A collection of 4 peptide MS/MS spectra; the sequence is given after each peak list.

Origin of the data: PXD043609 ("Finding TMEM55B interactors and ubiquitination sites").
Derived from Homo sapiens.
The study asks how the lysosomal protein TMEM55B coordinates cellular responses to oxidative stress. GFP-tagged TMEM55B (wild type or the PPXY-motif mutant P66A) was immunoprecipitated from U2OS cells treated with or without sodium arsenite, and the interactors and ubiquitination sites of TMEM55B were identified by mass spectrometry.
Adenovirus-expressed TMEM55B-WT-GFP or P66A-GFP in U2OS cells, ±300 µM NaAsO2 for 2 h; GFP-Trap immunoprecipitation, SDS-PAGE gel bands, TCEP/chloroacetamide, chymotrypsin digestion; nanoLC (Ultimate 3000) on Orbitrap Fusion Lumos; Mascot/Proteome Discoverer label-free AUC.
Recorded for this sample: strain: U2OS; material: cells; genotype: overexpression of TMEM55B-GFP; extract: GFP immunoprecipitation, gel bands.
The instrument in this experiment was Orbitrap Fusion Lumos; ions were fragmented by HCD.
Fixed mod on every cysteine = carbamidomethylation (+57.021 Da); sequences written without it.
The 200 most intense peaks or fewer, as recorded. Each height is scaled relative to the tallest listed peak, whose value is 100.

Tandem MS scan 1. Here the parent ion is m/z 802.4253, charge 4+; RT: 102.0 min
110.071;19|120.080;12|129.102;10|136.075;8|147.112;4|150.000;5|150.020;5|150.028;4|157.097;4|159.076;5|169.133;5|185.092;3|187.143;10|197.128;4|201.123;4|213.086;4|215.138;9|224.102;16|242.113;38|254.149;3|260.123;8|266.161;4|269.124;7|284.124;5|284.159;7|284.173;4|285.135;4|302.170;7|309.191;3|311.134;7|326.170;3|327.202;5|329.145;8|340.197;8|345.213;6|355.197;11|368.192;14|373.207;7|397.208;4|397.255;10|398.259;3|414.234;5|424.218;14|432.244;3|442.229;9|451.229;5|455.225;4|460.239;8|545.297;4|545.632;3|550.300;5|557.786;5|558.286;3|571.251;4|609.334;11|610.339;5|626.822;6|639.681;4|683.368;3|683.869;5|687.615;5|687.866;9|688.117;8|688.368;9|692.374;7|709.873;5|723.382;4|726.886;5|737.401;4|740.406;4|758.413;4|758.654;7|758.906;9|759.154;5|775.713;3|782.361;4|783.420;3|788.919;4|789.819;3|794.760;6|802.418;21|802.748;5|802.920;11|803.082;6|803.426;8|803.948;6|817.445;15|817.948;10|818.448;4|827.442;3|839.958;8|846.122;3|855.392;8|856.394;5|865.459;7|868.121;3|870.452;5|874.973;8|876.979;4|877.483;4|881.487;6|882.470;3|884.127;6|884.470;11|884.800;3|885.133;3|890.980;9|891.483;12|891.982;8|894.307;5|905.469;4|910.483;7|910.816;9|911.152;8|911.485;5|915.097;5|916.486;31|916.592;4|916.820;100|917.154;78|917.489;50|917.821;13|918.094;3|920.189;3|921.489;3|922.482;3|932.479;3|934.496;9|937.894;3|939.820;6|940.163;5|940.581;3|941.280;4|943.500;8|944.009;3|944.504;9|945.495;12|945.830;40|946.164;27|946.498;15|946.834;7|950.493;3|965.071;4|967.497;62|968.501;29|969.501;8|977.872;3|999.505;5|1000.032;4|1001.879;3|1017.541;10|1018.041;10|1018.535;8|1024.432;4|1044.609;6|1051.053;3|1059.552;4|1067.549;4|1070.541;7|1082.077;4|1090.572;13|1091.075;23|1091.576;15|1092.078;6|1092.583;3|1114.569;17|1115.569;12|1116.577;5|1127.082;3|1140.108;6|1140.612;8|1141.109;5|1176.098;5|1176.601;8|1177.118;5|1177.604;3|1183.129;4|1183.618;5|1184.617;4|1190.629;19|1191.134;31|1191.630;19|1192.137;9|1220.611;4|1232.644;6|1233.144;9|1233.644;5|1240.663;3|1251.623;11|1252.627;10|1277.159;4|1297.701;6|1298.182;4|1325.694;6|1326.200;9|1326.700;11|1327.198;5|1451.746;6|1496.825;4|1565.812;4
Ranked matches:
#1 ASTLSPGGGVTVFFHAIISLHFPFNPDLHK - 99%
Explained intensity: 53%
Bonds covered: 21 of 29
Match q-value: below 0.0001
Protein match: E3 ubiquitin-protein ligase RNF213 (RNF213, Q63HN8)
Peak annotations: {"916.820": "y25^3+ isotope", "917.154": "y25^3+ 2nd isotope", "967.497": "y8", "917.489": "y25^3+ 3rd isotope", "242.113": "b3-18", "916.486": "y25^3+", "1191.134": "y20^2+ isotope", "968.501": "y8 isotope", "1091.075": "y18^2+ isotope", "802.418": "parent^4+", "110.071": "imm(H)", "1191.630": "y20^2+ 2nd isotope", "1190.629": "y20^2+", "1114.569": "y9", "1091.576": "y18^2+ 2nd isotope", "368.192": "internal PGGGV", "1090.572": "y18^2+", "120.080": "imm(F)", "1115.569": "y9 isotope", "945.495": "y26^3+", "1251.623": "y10", "1326.700": "y24^2+ 2nd isotope", "355.197": "b4-18", "609.334": "y5", "129.102": "y1-18", "397.255": "y3", "1252.627": "y10 isotope", "442.229": "b5-18", "1326.200": "y24^2+ isotope", "1192.137": "y20^2+ 3rd isotope", "934.496": "y16-18^2+", "460.239": "b5", "969.501": "y8 2nd isotope", "874.973": "y15^2+", "1140.612": "y19^2+ isotope", "260.123": "b3", "943.500": "y16^2+", "302.170": "internal STL", "373.207": "b4", "269.124": "internal PGGG", "284.159": "internal STL-18", "345.213": "a4", "1140.108": "y19^2+", "1325.694": "y24^2+", "1451.746": "y12", "884.127": "y24^3+", "1092.078": "y18^2+ 3rd isotope", "1116.577": "y9 2nd isotope", "557.786": "y9^2+", "159.076": "b2", "1141.109": "y19^2+ 2nd isotope", "870.452": "y7", "1327.198": "y24^2+ 3rd isotope", "610.339": "y5 isotope", "571.251": "internal PFNPD", "723.382": "y6", "284.173": "y2", "147.112": "y1", "266.161": "y2-18", "846.122": "y22^3+", "326.170": "internal PDL", "944.009": "y16^2+ isotope", "398.259": "y3 isotope", "432.244": "a5", "558.286": "y9^2+ isotope"}

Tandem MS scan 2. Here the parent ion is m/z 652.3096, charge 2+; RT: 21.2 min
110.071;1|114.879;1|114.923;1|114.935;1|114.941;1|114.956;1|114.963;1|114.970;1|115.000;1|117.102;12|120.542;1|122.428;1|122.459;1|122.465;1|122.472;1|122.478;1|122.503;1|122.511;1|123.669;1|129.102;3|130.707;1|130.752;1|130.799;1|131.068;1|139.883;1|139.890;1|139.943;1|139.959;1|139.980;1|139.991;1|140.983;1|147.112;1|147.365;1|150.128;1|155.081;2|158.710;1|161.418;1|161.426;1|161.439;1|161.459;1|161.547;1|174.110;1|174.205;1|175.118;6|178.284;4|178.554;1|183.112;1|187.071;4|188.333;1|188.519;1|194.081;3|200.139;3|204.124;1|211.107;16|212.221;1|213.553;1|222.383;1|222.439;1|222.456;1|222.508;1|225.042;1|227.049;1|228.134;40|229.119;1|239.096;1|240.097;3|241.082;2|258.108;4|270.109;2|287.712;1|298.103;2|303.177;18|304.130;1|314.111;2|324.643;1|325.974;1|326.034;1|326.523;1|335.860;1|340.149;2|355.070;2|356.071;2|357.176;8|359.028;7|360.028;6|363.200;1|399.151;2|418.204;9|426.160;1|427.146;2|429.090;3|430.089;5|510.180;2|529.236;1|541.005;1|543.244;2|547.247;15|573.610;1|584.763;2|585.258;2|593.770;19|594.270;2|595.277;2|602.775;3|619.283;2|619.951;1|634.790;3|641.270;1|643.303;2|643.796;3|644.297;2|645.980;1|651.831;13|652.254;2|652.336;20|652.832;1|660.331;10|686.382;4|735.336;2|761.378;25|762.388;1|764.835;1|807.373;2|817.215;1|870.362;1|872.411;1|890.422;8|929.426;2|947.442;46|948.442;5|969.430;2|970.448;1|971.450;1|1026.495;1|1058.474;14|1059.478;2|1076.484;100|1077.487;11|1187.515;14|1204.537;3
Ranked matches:
#1 VQEGETIEDGAR - 98%
Explained intensity: 65%
Bonds covered: 10 of 11
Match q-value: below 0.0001
Protein match: Oxidized purine nucleoside triphosphate hydrolase (NUDT1, P36639)
Peak annotations: {"1076.484": "y10", "947.442": "y9", "228.134": "b2", "761.378": "y7", "593.770": "y11-18^2+", "303.177": "y3", "211.107": "b2-17", "547.247": "y5", "1187.515": "y11-17", "1077.487": "y10 isotope", "660.331": "y6", "418.204": "y4", "357.176": "b3", "890.422": "y8", "175.118": "y1", "948.442": "y9 isotope", "258.108": "internal QE", "187.071": "internal EG", "200.139": "a2", "602.775": "y11^2+", "643.796": "parent-17^2+", "1204.537": "y11", "240.097": "internal QE-18", "929.426": "y9-18", "594.270": "y11-18^2+ isotope", "643.303": "parent-18^2+", "644.297": "parent-17^2+ isotope", "543.244": "b5", "340.149": "b3-17", "762.388": "y7 isotope", "872.411": "y8-18", "529.236": "y5-18"}

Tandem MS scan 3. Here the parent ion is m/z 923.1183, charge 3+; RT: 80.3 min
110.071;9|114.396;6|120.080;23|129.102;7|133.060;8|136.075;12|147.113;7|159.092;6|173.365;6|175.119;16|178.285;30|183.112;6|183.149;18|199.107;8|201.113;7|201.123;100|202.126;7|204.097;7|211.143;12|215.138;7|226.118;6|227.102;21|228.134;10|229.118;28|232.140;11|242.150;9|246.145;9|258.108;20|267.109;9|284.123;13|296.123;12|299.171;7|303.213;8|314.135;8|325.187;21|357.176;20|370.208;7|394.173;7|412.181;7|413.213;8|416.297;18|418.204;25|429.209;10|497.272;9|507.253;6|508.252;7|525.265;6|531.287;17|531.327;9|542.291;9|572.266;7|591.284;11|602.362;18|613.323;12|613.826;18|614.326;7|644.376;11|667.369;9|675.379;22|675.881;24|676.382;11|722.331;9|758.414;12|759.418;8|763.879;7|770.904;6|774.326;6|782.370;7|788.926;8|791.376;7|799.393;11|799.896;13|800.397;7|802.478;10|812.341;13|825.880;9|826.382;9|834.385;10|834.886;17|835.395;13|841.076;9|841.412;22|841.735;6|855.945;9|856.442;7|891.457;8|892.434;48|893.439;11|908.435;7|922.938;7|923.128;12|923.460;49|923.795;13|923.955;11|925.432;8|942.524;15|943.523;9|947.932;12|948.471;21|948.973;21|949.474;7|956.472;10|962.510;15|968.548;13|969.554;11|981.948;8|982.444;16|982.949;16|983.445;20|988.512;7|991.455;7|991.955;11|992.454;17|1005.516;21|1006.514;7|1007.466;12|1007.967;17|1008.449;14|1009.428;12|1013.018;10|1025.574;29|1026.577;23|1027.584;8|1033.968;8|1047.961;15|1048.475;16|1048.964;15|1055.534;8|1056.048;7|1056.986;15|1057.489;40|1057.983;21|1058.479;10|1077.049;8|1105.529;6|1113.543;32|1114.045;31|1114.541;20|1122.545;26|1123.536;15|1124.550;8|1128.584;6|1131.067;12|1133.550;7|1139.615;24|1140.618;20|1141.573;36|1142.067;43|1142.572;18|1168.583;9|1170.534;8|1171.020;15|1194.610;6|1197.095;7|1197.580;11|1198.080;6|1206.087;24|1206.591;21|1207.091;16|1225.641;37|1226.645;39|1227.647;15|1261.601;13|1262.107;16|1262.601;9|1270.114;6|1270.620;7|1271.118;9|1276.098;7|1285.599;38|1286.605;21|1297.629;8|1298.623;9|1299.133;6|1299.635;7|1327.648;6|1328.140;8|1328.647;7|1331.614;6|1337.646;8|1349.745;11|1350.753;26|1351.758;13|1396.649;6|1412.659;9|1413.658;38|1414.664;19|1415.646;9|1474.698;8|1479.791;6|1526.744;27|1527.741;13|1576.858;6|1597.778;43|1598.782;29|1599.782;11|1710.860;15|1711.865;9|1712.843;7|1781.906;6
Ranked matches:
#1 DIQEGDTLNAIALQYCCTVADIKR - 99%
Explained intensity: 35%
Bonds covered: 19 of 23
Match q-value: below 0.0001
Protein match: LysM and putative peptidoglycan-binding domain-containing protein 3 (LYSMD3, Q7Z3D4)
Peak annotations: {"201.123": "a2", "1142.067": "y20^2+ isotope", "1597.778": "y13", "1057.489": "b10", "1413.658": "y11", "1285.599": "y10", "1141.573": "y20^2+", "1598.782": "y13 isotope", "229.118": "b2", "1526.744": "y12", "1122.545": "y9", "1206.087": "y21^2+", "948.471": "y16^2+", "1286.605": "y10 isotope", "1206.591": "y21^2+ isotope", "948.973": "y16^2+ isotope", "357.176": "b3", "1414.664": "y11 isotope", "1142.572": "y20^2+ 2nd isotope", "602.362": "y5", "416.297": "y3", "1207.091": "y21^2+ 2nd isotope", "175.119": "y1", "1262.107": "y22-17^2+ isotope", "962.510": "y8", "1710.860": "y14", "1527.741": "y12 isotope", "1261.601": "y22-17^2+", "799.896": "y13^2+ isotope", "136.075": "imm(Y)", "1197.580": "y21-17^2+", "799.393": "y13^2+", "1599.782": "y13 2nd isotope", "802.478": "y7", "855.945": "y14^2+", "531.327": "y4", "1271.118": "y22^2+ 2nd isotope", "1711.865": "y14 isotope", "1262.601": "y22-17^2+ 2nd isotope", "303.213": "y2", "1337.646": "b13-17", "1055.534": "y18^2+", "891.457": "y15^2+", "856.442": "y14^2+ isotope", "1270.620": "y22^2+ isotope", "202.126": "a2 isotope", "949.474": "y16^2+ 2nd isotope", "800.397": "y13^2+ 2nd isotope", "299.171": "internal LNA", "763.879": "y12^2+", "370.208": "internal NAIA", "1781.906": "y15", "1198.080": "y21-17^2+ isotope", "1270.114": "y22^2+"}

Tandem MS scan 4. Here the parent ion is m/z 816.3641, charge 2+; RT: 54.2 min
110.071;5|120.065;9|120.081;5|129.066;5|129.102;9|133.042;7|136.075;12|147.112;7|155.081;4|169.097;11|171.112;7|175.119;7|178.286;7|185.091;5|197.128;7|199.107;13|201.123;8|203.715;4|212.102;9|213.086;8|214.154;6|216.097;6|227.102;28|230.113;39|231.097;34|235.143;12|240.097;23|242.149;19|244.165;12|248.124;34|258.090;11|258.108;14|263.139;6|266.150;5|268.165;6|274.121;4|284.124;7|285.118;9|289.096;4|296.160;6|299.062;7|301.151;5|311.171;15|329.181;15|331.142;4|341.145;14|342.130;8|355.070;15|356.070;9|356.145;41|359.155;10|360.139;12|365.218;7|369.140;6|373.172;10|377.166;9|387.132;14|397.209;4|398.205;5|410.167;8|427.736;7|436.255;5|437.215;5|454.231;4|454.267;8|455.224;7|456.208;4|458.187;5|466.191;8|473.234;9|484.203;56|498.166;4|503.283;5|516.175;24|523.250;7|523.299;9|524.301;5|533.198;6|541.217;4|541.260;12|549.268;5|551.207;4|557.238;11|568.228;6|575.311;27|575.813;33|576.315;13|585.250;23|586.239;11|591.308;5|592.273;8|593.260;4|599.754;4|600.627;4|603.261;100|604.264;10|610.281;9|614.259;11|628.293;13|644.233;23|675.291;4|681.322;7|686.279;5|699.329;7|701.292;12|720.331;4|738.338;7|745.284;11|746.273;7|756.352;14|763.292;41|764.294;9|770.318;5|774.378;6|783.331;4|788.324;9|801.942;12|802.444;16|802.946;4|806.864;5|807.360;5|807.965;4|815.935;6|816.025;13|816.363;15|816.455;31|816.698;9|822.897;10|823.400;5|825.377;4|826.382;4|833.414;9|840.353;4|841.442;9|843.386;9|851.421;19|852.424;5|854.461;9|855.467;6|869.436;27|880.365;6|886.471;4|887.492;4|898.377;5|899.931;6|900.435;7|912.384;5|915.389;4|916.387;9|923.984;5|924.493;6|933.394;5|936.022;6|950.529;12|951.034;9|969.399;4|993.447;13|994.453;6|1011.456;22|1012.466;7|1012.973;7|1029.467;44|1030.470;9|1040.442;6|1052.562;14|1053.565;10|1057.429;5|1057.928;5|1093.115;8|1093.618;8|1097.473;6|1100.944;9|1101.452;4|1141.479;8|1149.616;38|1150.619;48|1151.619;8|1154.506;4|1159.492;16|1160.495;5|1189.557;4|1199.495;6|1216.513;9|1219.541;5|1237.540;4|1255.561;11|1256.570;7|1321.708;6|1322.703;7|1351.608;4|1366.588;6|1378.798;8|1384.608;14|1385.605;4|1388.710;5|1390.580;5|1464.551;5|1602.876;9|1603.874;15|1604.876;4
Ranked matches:
#1 GALSSGPEGLCPEEQT - 99%
Explained intensity: 49%
Bonds covered: 12 of 15
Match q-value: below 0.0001
Protein match: DCN1-like protein 3 (DCUN1D3, Q8IWE4)
Peak annotations: {"603.261": "y5", "484.203": "internal PEEQ", "1029.467": "b11", "763.292": "y6", "356.145": "internal PEE", "230.113": "y2-18", "248.124": "y2", "231.097": "y2-17", "227.102": "internal PE", "869.436": "b10", "516.175": "internal CPEE", "585.250": "y5-18", "240.097": "internal EQ-18", "1011.456": "b11-18", "851.421": "b10-18", "242.149": "b3", "1159.492": "y10", "816.363": "parent^2+", "311.171": "b4-18", "329.181": "b4", "258.108": "internal EQ", "341.145": "internal GPEG", "1384.608": "b14", "387.132": "internal CPE", "756.352": "b9", "199.107": "internal PE-28", "360.139": "y3-17", "745.284": "y6-18", "586.239": "y5-17", "557.238": "internal PEGLC", "258.090": "internal CP", "1255.561": "b13", "604.264": "y5 isotope", "359.155": "y3-18", "841.442": "a10", "473.234": "b6", "1216.513": "y11", "377.166": "y3", "764.294": "y6 isotope", "1030.470": "b11 isotope", "120.065": "y1", "1141.479": "y10-18", "201.123": "internal LS", "1012.466": "b11-18 isotope", "1256.570": "b13 isotope", "738.338": "b9-18", "133.042": "imm(C(cam))", "699.329": "b8", "455.224": "b6-18", "284.124": "internal GPE", "681.322": "b8-18", "171.112": "internal GL", "214.154": "a3", "1366.588": "b14-18", "1199.495": "y11-17", "933.394": "y8", "398.205": "b5-18", "1160.495": "y10 isotope", "129.066": "b2", "852.424": "b10-18 isotope", "1390.580": "y13", "1237.540": "b13-18", "397.209": "internal PEGL", "155.081": "internal GP", "274.121": "internal LC", "915.389": "y8-18", "331.142": "internal GLC", "1385.605": "b14 isotope"}